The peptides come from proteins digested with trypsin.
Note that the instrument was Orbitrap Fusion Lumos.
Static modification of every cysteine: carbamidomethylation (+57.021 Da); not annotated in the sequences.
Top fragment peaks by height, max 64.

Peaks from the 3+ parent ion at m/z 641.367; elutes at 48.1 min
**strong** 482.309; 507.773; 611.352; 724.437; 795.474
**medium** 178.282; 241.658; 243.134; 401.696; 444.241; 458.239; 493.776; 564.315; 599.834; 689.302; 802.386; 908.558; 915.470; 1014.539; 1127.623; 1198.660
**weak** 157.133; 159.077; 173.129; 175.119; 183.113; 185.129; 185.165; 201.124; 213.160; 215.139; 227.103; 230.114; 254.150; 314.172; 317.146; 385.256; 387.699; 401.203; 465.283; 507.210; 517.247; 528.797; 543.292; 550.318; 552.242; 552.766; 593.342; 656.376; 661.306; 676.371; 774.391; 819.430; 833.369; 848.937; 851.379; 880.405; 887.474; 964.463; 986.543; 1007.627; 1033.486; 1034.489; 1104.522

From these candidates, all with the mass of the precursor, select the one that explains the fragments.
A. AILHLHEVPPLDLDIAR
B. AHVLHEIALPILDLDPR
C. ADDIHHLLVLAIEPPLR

Choice C, ADDIHHLLVLAIEPPLR.

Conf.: 99%
Annotated peaks:
482.31 y4
795.47 y7
507.77 b9²⁺
724.44 y6
611.35 y5
564.32 b10²⁺
1014.54 b9
458.24 b8²⁺
915.47 b8
599.83 b11²⁺
802.39 b7
908.56 y8
241.66 y4²⁺
1198.66 b11
689.30 b6
401.70 b7²⁺
1127.62 b10
243.13 int. IE
1007.63 y9
385.26 y3
185.13 int. LA
157.13 int. LA-CO
159.08 a2
175.12 y1
213.16 int. LV
215.14 int. IE-CO
465.28 y4-NH3
593.34 y5-H2O
552.24 b5
185.17 int. LV-CO
314.17 int. AIE
656.38 b12²⁺
661.31 a6
887.47 a8
986.54 a9
227.10 int. EP
774.39 a7